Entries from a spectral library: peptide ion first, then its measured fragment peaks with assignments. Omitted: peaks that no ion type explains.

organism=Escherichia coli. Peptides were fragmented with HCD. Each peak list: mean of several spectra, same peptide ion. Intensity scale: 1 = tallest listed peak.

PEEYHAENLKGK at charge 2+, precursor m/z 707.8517
102.06 / 0.10 imm E
110.07 / 0.22 imm H
129.10 / 1.00 y_1-H2O
130.09 / 0.13 y_1-NH3
136.08 / 0.37 imm Y
147.11 / 0.21 y_1
186.12 / 0.20 y_2-H2O
187.11 / 0.07 y_2-NH3
199.11 / 0.29 a_2
200.14 / 0.11 internal-NL-CO
204.14 / 0.59 y_2
227.10 / 0.38 b_2
228.13 / 0.12 internal-NL
242.19 / 0.07 internal-LK
315.13 / 0.06 internal-AEN
332.23 / 0.21 y_3
356.15 / 0.36 b_3
428.21 / 0.09 internal-AENL
448.75 / 0.07 y_8(2+)
485.70 / 0.09 b_8(2+)
491.22 / 0.09 a_4
519.21 / 0.13 b_4
530.29 / 0.08 y_9(2+)
559.36 / 0.08 y_5
585.80 / 0.11 y_10-H2O(2+)
594.81 / 0.16 y_10(2+)
628.27 / 0.10 a_5
656.27 / 0.18 b_5
659.33 / 0.11 y_11(2+)
688.40 / 0.10 y_6
698.85 / 0.15 precursor-H2O(2+)
699.35 / 0.22 precursor-NH3(2+)
727.31 / 0.13 b_6
759.44 / 0.28 y_7
760.43 / 0.09 y_7+i
896.50 / 0.28 y_8
970.39 / 0.12 b_8
1059.55 / 0.15 y_9
1083.48 / 0.20 b_9
1188.61 / 0.13 y_10
Match confidence: 99%

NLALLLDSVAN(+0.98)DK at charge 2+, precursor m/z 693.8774
129.10 / 0.16 y_1-H2O
130.09 / 0.07 y_1-NH3
143.12 / 0.05 internal-VA-CO
147.11 / 0.14 y_1
171.11 / 0.04 internal-VA
199.18 / 0.08 internal-LL-CO
200.14 / 0.95 a_2
201.12 / 0.06 internal-LD-CO
211.11 / 0.10 b_2-NH3
227.18 / 0.08 internal-LL
228.13 / 1.00 b_2
229.12 / 0.04 internal-LD
262.14 / 0.31 y_2
271.18 / 0.09 a_3
281.16 / 0.05 b_3-H2O
282.14 / 0.10 b_3-NH3
299.17 / 0.83 b_3
316.15 / 0.08 internal-LDS
342.21 / 0.09 internal-LLD
377.17 / 0.25 y_3
395.23 / 0.06 b_4-NH3
412.26 / 0.23 b_4
448.20 / 0.27 y_4
508.31 / 0.04 b_5-NH3
525.34 / 0.07 b_5
547.27 / 0.06 y_5
634.30 / 0.16 y_6
749.33 / 0.21 y_7
862.42 / 0.31 y_8
975.50 / 0.29 y_9
1088.58 / 0.22 y_10
1159.62 / 0.23 y_11
Match confidence: 99%

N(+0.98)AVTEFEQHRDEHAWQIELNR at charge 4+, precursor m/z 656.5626
120.08 / 0.35 imm F
159.08 / 1.00 a_2
159.09 / 0.24 imm W
171.11 / 0.14 internal-AV
173.13 / 0.17 internal-VT-CO
175.12 / 0.38 y_1
183.11 / 0.14 internal-VT-H2O
187.07 / 0.95 b_2
201.12 / 0.24 internal-VT
203.10 / 0.43 internal-TE-CO
213.09 / 0.12 internal-TE-H2O
228.13 / 0.51 internal-LN
231.10 / 0.21 internal-TE
286.14 / 0.18 b_3
356.22 / 0.15 internal-IEL
402.25 / 0.23 y_3
531.29 / 0.40 y_4
644.37 / 0.63 y_5
703.34 / 0.16 y_16(3+)
703.67 / 0.23 y_16(3+)+i
755.41 / 0.15 y_6-NH3
772.44 / 0.49 y_6
780.04 / 0.68 y_18(3+)
813.07 / 0.12 y_19(3+)
852.42 / 0.16 y_13(2+)
958.51 / 0.67 y_7
980.97 / 0.20 y_15(2+)
1029.55 / 0.34 y_8
1054.51 / 0.32 y_16(2+)
Match confidence: 99%

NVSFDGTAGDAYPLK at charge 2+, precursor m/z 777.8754
120.08 / 0.09 imm F
129.10 / 0.39 y_1-H2O
130.09 / 0.06 y_1-NH3
136.08 / 0.24 imm Y
147.11 / 0.15 y_1
183.15 / 0.15 internal-PL-CO
186.12 / 1.00 a_2
197.09 / 0.09 b_2-NH3
211.14 / 0.11 internal-PL
214.12 / 0.48 b_2
256.09 / 0.06 internal-DGT-H2O
260.20 / 0.06 y_2
274.10 / 0.04 internal-DGT
283.14 / 0.23 b_3-H2O
301.15 / 0.10 b_3
339.24 / 0.05 y_3-H2O
357.25 / 0.63 y_3
520.31 / 0.14 y_4
591.35 / 0.17 y_5
706.38 / 0.04 y_6
834.44 / 0.15 y_8
935.49 / 0.06 y_9
992.50 / 0.20 y_10
1107.54 / 0.19 y_11
1254.60 / 0.11 y_12
1341.63 / 0.25 y_13
Match confidence: 99%

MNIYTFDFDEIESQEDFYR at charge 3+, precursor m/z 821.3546
120.08 / 0.60 imm F
136.07 / 0.30 imm Y
175.12 / 0.51 y_1
246.09 / 0.94 b_2
359.17 / 0.33 b_3
485.25 / 0.49 y_3
600.27 / 0.47 y_4
729.31 / 0.67 y_5
857.37 / 0.25 y_6
944.40 / 0.98 y_7
1073.44 / 1.00 y_8
Match confidence: 99%